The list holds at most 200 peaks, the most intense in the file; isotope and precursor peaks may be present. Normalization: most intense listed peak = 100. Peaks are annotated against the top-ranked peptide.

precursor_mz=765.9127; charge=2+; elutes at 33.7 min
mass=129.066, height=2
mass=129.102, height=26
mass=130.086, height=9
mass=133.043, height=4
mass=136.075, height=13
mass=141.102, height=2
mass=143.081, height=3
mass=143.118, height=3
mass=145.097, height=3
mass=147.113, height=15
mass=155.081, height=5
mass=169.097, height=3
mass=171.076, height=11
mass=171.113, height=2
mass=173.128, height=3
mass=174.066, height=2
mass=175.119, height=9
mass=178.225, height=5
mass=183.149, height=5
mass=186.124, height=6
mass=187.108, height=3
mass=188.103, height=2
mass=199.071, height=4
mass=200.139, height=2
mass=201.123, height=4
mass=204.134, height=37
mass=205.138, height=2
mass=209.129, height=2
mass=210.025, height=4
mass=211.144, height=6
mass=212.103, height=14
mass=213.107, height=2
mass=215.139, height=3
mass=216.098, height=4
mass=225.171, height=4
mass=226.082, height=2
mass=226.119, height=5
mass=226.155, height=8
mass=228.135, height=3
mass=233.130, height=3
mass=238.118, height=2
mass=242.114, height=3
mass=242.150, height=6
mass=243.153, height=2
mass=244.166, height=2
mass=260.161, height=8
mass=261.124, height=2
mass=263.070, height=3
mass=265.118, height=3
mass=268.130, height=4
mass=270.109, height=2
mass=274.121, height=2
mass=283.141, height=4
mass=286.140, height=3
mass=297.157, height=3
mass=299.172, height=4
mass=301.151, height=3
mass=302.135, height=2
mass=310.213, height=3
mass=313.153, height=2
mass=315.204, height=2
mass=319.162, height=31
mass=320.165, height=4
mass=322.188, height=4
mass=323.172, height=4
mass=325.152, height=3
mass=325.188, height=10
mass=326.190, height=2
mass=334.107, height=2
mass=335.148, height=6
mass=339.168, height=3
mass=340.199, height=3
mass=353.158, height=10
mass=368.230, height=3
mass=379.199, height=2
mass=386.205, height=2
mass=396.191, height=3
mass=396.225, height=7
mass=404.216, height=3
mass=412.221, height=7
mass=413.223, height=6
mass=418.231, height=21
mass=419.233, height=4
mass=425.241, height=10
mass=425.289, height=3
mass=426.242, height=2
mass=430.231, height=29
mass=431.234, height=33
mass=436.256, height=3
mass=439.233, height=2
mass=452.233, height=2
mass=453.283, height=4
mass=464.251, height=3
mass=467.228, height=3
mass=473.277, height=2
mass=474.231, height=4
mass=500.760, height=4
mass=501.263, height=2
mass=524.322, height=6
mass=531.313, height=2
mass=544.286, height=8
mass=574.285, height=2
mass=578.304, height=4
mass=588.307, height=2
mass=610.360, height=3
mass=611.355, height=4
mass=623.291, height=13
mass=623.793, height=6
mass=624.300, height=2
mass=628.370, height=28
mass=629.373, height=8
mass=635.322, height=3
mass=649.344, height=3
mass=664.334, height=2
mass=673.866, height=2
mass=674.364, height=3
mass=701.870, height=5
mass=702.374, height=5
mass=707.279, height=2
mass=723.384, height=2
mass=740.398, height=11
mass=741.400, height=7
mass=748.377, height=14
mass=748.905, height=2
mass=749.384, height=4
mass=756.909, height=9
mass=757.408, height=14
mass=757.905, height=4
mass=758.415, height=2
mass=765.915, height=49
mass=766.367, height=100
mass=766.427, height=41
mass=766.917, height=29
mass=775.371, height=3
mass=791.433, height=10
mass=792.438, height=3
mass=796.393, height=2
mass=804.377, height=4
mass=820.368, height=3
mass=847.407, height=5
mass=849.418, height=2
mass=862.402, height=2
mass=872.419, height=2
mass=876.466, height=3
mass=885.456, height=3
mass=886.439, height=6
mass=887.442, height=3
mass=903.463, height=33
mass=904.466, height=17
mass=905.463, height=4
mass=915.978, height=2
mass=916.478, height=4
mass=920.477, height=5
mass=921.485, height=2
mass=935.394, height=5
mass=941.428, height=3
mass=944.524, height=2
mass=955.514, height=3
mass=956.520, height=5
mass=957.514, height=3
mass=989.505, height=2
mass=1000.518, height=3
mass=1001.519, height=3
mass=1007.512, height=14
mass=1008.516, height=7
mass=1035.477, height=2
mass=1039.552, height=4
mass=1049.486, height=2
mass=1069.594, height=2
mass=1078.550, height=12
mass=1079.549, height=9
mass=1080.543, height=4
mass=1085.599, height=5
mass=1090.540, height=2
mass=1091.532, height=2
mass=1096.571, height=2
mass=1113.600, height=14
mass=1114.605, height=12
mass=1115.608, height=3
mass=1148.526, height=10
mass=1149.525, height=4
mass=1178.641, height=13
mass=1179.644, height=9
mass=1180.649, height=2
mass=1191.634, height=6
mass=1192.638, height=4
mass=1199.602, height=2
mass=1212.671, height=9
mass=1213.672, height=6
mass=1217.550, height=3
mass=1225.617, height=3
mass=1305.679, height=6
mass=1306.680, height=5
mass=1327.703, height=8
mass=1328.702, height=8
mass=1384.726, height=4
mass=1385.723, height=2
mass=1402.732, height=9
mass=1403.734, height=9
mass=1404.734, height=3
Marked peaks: 147.113 (y1 +K), 204.134 (y2 +G), 319.162 (y3 +D), 418.231 (y4 +V), 531.313 (y5 +I), 628.370 (y6 +P), 791.433 (y7 +Y), 396.225 (y7++), 920.477 (y8 +E), 1007.512 (y9 +S), 1078.550 (y10 +A), 1191.634 (y11 +L), 1305.679 (y12 +N), 1402.732 (y13 +P), 701.870 (y13++), 226.155 (b2 +KP), 340.199 (b3 +N), 453.283 (b4 +L), 524.322 (b5 +A), 611.355 (b6 +S), 740.398 (b7 +E), 903.463 (b8 +Y), 452.233 (b8++), 1000.518 (b9 +P), 500.760 (b9++), 1113.600 (b10 +I), 1212.671 (b11 +V), 1327.703 (b12 +D), 1384.726 (b13 +G), 129.102 (y1-H2O), 130.086 (y1-NH3), 186.124 (y2-H2O), 187.108 (y2-NH3), 301.151 (y3-H2O), 302.135 (y3-NH3), 610.360 (y6-H2O), 989.505 (y9-H2O), 209.129 (b2-NH3), 322.188 (b3-H2O), 323.172 (b3-NH3), 436.256 (b4-NH3), 885.456 (b8-H2O), 886.439 (b8-NH3), 1096.571 (b10-NH3), 425.289 (a4), 1085.599 (a10), 756.909 (parent-H2O++), 757.408 (parent-NH3++), 765.915 (parent++), 183.149 (int PI-CO), 200.139 (int NL-CO), 211.144 (int PI), 212.103 (int PN), 228.135 (int NL), 233.130 (int YP-CO), 261.124 (int YP), 299.172 (int NLA), 310.213 (int PIV), 325.188 (int PNL), 386.205 (int NLAS), 425.241 (int PIVD), 473.277 (int YPIV), 136.075 (immonium Y), 205.138 (y2 M+1), 213.107 (int PN M+1), 320.165 (y3 M+1), 326.190 (int PNL M+1), 419.233 (y4 M+1), 426.242 (int PIVD M+1), 501.263 (b9++ M+1), 629.373 (y6 M+1), 702.374 (y13++ M+1), 741.400 (b7 M+1), 757.905 (parent-NH3++ M+1), 792.438 (y7 M+1), 887.442 (b8-NH3 M+1), 904.466 (b8 M+1), 905.463 (b8 M+2), 921.485 (y8 M+1), 1001.519 (b9 M+1), 1008.516 (y9 M+1), 1079.549 (y10 M+1), 1080.543 (y10 M+2), 1114.605 (b10 M+1), 1115.608 (b10 M+2), 1192.638 (y11 M+1), 1213.672 (b11 M+1), 1306.680 (y12 M+1), 1328.702 (b12 M+1), 1385.723 (b13 M+1), 1403.734 (y13 M+1), 1404.734 (y13 M+2)
Candidate sequences:
  KPNLASEYPIVDGK (99%)
Chemical formula: C69H111N17O22 | Matched intensity: 53% | Bond coverage: 13 of 13 | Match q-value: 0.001 | Protein match: Hydroxymethylglutaryl-CoA synthase, mitochondrial (HMGCS2, P54868) | Position in protein: 243-256 | Taxon: Homo sapiens | Neutral mass: 1529.811 Da | Stretches of unproven order: none

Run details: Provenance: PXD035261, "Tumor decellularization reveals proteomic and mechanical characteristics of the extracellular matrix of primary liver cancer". The analysed material came from Homo sapiens. Protein cleavage by trypsin. Setup: Orbitrap Fusion Lumos, HCD.